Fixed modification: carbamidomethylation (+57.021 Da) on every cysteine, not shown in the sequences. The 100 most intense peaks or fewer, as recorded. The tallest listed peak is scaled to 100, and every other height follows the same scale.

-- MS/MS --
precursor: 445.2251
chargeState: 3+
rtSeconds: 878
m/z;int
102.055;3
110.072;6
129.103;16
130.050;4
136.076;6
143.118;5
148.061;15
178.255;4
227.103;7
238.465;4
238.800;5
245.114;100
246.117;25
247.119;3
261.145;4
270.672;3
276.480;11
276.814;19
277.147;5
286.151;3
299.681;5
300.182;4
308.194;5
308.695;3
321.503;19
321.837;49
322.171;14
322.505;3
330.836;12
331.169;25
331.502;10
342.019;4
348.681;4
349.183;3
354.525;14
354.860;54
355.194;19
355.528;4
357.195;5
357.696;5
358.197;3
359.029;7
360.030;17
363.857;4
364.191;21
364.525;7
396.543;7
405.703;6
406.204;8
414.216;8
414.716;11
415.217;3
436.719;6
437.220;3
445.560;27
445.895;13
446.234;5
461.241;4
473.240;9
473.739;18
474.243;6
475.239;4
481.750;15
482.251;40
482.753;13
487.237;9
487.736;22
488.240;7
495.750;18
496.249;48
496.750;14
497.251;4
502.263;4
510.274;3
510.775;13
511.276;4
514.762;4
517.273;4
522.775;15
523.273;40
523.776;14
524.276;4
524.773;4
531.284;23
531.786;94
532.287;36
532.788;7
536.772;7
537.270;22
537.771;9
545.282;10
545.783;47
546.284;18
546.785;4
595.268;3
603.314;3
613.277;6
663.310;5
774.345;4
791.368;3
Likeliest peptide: RERRDNYVPE - 0.99
Modifications: none
Formula: C55H88N20O19
Explained intensity: 19%
Bonds covered: 7 of 9
Neutral mass: 1332.653 Da
Matched peaks:
y1	148.061
y2	245.114
b2	286.151
b4^2	299.681
b5^2	357.195
b6^2	414.216
b7^2	495.750
b8^2	545.282
y1-18	130.050
y2-18	227.103
b5-17^2	348.681
b6-17^2	405.703
b7-17^2	487.237
b8-17^2	536.772
Imm-E	102.055
Imm-Y	136.076
y2+i	246.117
y2+2i	247.119
b5-17^2+i	349.183

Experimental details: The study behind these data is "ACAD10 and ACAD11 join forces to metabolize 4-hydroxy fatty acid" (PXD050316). Sample organism: Homo sapiens. Sample details: material: cell lysate affinity pull-down; extract: anti-HA pull-down. Digestion was done with Glu-C. Fragmentation was carried out by HCD, with Orbitrap Fusion Lumos as the instrument.